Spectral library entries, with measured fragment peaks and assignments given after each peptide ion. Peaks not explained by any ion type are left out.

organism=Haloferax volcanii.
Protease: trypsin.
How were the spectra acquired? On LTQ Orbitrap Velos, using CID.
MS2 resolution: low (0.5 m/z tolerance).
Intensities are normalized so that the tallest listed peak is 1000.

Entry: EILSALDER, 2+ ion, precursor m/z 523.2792
[215.24, 140] "a2"
[304.21, 269] "y2"
[338.34, 242] "b3-H2O"
[419.21, 558] "y3"
[532.41, 602] "y4"
[603.46, 496] "y5"
[609.51, 281] "b6-H2O"
[690.42, 1000] "y6"
[691.51, 300] "y6 iso1"
[803.60, 446] "y7"
[804.61, 185] "y7 iso1"
Confidence in the match: 0.99